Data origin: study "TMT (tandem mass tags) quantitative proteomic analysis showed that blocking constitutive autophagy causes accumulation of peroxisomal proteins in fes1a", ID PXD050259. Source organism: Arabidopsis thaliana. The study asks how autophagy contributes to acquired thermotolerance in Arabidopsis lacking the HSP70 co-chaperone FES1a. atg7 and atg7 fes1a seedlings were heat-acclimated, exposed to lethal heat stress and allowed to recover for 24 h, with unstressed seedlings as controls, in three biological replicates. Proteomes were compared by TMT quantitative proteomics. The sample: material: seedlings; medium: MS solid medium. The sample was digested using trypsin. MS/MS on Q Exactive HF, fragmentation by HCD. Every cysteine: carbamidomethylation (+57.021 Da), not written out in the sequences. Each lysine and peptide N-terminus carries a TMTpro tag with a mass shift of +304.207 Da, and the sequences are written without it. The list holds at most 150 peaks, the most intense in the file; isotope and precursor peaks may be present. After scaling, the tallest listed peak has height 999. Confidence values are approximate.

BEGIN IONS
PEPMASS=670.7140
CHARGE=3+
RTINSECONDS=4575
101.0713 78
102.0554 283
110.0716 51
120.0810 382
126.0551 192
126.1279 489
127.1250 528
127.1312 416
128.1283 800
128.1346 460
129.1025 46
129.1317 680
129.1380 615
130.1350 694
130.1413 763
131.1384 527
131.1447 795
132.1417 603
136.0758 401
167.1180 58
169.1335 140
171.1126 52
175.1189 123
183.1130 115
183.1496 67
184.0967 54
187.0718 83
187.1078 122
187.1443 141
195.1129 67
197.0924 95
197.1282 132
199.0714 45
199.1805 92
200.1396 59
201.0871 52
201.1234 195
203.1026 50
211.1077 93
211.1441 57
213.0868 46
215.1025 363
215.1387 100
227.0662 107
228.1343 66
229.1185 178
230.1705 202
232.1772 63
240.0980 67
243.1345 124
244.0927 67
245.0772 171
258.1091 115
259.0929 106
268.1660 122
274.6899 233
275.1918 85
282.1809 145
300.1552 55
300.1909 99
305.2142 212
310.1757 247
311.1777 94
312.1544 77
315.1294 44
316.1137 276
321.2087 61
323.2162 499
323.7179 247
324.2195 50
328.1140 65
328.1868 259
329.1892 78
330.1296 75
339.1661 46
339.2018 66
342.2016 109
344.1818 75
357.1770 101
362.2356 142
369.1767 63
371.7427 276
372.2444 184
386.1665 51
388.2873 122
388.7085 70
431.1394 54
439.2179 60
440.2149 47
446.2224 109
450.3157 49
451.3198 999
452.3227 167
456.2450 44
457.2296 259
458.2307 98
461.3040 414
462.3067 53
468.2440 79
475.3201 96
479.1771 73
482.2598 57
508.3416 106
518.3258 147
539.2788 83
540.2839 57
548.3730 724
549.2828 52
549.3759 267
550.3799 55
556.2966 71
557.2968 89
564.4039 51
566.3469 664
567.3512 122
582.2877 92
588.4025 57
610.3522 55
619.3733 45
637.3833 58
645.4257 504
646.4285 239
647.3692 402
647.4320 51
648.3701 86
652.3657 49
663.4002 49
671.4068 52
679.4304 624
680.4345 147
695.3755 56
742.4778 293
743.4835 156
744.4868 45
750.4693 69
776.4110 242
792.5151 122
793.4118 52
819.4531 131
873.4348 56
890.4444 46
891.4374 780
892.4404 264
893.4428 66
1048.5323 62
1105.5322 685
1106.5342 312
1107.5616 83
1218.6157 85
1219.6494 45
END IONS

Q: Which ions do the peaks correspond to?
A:
451.3198	y1
566.3469	y2
679.4304	y3
792.5151	y4
362.2356	b1
461.3040	b2
518.3258	b3
647.3692	b4
776.4110	b5
891.4374	b6
1105.5322	b8
1218.6157	b9
873.4348	b6-H2O
619.3733	a4
316.1137	int GEE
328.1868	int VDL
330.1296	int DVD
342.2016	int DLI
431.1394	int GEED
102.0554	imm E
305.2142	intact tag
126.1279	reporter ion
127.1250	reporter ion
127.1312	reporter ion
128.1283	reporter ion
128.1346	reporter ion
129.1317	reporter ion
129.1380	reporter ion
130.1350	reporter ion
130.1413	reporter ion
131.1384	reporter ion
131.1447	reporter ion
132.1417	reporter ion
329.1892	int VDL M+1
452.3227	y1 M+1
462.3067	b2 M+1
567.3512	y2 M+1
648.3701	b4 M+1
680.4345	y3 M+1
892.4404	b6 M+1
893.4428	b6 M+2
1106.5342	b8 M+1

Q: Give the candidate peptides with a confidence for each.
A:
- GVGEEDVDLILDK (near certain)

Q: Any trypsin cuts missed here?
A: Missed sites: 0.

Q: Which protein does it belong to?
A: Cullin-3B (CUL3B, Q9C9L0), residues 393 to 405 (shared; other genes: 2).